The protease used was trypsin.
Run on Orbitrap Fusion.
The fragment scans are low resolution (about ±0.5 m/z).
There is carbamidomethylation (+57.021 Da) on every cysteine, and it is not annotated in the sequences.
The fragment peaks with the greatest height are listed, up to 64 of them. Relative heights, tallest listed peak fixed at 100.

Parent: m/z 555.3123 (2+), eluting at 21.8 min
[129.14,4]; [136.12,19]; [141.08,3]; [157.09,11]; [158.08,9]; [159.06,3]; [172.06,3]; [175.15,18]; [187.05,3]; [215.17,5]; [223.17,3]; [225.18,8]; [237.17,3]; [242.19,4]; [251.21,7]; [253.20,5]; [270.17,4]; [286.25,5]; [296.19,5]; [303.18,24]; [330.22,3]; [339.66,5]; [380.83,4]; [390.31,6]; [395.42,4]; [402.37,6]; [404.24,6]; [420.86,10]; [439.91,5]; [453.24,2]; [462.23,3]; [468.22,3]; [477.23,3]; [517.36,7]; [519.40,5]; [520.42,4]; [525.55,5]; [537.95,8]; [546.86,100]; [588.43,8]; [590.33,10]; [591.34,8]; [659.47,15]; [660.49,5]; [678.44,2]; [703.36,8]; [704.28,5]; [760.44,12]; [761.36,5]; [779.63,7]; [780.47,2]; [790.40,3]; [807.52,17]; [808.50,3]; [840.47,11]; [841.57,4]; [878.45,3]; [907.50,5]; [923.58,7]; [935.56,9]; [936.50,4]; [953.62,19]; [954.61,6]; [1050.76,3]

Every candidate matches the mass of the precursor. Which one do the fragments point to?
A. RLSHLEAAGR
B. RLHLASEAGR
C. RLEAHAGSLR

B, i.e. RLHLASEAGR.

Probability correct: 99%
Explained peaks:
129.14 → a1
157.09 → y1-H2O
175.15 → y1
215.17 → y2-NH3
242.19 → a2
253.20 → b2-NH3
270.17 → b2
286.25 → y3-NH3
303.18 → y3
390.31 → b3-NH3
420.86 → y8^2
519.40 → y5
520.42 → b4
590.33 → y6
678.44 → b6
703.36 → y7
704.28 → y7 13C
790.40 → b7-NH3
807.52 → b7
808.50 → b7 13C
840.47 → y8
841.57 → y8 13C
878.45 → b8
907.50 → a9
935.56 → b9
953.62 → y9
954.61 → y9 13C